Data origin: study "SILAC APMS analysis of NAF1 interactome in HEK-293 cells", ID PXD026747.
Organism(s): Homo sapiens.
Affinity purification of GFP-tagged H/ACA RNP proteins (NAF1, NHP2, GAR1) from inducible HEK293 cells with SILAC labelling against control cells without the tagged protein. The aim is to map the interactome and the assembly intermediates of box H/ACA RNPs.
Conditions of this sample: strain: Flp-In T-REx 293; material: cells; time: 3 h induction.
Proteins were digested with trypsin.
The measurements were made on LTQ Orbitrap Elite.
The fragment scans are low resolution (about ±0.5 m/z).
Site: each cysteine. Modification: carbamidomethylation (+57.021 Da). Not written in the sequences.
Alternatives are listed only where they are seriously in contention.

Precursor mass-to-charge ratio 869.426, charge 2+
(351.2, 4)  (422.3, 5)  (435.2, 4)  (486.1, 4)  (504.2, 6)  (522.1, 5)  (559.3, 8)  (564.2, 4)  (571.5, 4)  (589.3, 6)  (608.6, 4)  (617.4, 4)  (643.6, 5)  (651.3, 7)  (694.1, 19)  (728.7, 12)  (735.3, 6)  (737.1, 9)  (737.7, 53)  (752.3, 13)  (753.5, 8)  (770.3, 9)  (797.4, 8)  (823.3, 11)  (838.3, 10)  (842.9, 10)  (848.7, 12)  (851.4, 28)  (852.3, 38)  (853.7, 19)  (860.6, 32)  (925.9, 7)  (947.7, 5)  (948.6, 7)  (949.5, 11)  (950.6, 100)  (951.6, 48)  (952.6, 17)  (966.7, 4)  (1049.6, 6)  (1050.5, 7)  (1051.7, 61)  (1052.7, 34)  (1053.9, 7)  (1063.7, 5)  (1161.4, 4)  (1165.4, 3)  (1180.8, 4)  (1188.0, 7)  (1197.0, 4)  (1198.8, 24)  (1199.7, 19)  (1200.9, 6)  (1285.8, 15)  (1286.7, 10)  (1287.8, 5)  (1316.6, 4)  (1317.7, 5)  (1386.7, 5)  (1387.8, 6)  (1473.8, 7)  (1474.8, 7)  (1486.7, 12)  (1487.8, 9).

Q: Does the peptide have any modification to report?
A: Yes. What should be reported: a SILAC label on K15.

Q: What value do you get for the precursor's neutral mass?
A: Mass (neutral) 1736.837 Da, computed as (m/z − 1.00728) × 2.

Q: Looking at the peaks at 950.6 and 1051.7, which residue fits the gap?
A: The interval measures 101.1 and matches threonine (T), residue mass 101.0.

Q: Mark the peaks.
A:
* 351.2 = y3 +VTK(+4.03)
* 422.3 = y4 +A
* 559.3 = y5 +H
* 853.7 = y7 +MY
* 950.6 = y8 +P
* 1051.7 = y9 +T
* 1198.8 = y10 +F
* 1285.8 = y11 +S
* 643.6 = y11²⁺
* 1386.7 = y12 +T
* 694.1 = y12²⁺
* 1473.8 = y13 +S
* 737.7 = y13²⁺
* 1316.6 = b11
* 1387.8 = b12 +A
* 1486.7 = b13 +V
* 1180.8 = y10-H2O
* 728.7 = y13-H2O²⁺
* 435.2 = b4-H2O
* 770.3 = b7-H2O
* 860.6 = p-H2O²⁺
* 951.6 = y8 13C
* 1052.7 = y9 13C
* 1199.7 = y10 13C
* 1286.7 = y11 13C
* 1474.8 = y13 13C
* 1487.8 = b13 13C

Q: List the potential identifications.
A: {"TYSTSFTPMYHAVTK(+4.03)": 0.99}

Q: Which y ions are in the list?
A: y3, y4, y5, y7, y8, y9, y10, y11, y12 and y13.

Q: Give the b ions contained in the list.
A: b11, b12 and b13.

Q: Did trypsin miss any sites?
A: The peptide contains none.